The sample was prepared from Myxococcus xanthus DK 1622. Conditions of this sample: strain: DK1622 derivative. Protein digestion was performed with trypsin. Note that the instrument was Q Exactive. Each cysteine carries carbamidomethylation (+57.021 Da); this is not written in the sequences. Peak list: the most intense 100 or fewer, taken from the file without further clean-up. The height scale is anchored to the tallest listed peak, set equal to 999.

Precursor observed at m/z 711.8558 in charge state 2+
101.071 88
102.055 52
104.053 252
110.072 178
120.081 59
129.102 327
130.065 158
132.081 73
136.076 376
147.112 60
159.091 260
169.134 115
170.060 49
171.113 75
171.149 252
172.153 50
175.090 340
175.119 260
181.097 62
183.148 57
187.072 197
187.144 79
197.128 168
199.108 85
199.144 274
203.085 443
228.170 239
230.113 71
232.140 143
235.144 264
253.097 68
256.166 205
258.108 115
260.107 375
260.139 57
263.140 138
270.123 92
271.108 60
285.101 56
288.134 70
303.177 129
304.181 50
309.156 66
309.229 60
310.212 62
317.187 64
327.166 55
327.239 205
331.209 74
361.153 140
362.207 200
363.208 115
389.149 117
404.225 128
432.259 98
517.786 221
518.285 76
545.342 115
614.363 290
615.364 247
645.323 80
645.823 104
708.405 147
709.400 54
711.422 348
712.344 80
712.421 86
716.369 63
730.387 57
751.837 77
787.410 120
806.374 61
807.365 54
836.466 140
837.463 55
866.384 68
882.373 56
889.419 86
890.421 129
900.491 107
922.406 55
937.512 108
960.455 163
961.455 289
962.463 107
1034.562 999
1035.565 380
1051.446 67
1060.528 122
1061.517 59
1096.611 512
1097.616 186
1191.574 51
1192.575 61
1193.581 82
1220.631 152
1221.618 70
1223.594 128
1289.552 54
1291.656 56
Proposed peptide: MAGEPTQYLTGVR
Probability: 0.99
PTMs: none; Chemical formula: C61H99N17O20S; Monoisotopic mass: 1421.6973 Da; Precursor mass error: -0.2 ppm; Bonds covered: 11 of 12; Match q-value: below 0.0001; Protein match: Release factor glutamine methyltransferase (prmC, Q1D2Q8); Protein positions: 70-82; Neutral mass: 1421.697 Da; Order taken from the database: G11-V12
Peak assignments:
- 175.119: y1
- 331.209: y3
- 432.259: y4
- 545.342: y5
- 708.405: y6
- 836.466: y7
- 937.512: y8
- 1034.562: y9
- 517.786: y9^2+
- 1220.631: y11
- 1291.656: y12
- 203.085: b2
- 260.107: b3
- 389.149: b4
- 175.090: a2
- 361.153: a4
- 258.108: int AGE
- 309.156: int PTQ-18
- 327.166: int PTQ
- 101.071: immonium Q
- 102.055: immonium E
- 104.053: immonium M
- 136.076: immonium Y
- 518.285: y9^2+ M+1
- 837.463: y7 M+1
- 1035.565: y9 M+1